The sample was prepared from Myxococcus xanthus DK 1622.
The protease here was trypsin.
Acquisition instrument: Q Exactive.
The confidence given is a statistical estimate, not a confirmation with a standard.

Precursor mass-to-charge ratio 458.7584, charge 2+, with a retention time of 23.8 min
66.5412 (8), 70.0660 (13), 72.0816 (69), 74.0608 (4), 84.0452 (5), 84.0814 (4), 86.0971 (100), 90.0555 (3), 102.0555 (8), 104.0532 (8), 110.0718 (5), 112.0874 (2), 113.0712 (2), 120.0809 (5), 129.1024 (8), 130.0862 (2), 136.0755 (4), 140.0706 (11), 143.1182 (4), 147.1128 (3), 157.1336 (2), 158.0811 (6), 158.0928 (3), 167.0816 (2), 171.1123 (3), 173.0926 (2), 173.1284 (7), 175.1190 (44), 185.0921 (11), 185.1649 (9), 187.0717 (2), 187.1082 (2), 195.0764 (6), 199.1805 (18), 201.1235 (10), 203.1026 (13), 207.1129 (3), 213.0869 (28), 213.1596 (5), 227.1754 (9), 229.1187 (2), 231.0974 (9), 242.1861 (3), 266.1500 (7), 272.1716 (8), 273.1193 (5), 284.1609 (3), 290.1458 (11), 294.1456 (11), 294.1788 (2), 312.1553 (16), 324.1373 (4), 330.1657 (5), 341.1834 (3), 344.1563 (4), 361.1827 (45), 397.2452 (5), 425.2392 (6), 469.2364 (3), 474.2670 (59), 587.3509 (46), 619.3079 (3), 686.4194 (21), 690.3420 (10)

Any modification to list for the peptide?
None.

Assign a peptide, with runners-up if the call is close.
{"ETVLLADR": "99%"}

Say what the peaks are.
175.12 → y1
290.15 → y2
361.18 → y3
474.27 → y4
587.35 → y5
294.18 → y5^2+
686.42 → y6
231.10 → b2
330.17 → b3
158.09 → y1-17
273.12 → y2-17
344.16 → y3-17
213.09 → b2-18
312.16 → b3-18
425.24 → b4-18
102.06 → a1
203.10 → a2
173.13 → internal TV-28
185.16 → internal VL-28
187.07 → internal AD
199.18 → internal LL-28
201.12 → internal TV
213.16 → internal VL
227.18 → internal LL
72.08 → immonium V
74.06 → immonium T
84.05 → immonium E-18
86.10 → immonium L/I
112.09 → immonium R-17

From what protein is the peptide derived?
DNA-directed RNA polymerase subunit beta' (rpoC, Q1D7U2), residues 604 to 611.

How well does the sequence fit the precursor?
With a calculated m/z of 458.7585, the error comes to -0.3 ppm.

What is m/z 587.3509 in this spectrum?
m/z 587.3509: y5, the last 5 residues (LLADR), charge 1+.

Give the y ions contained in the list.
y1, y2, y3, y4, y5 and y6.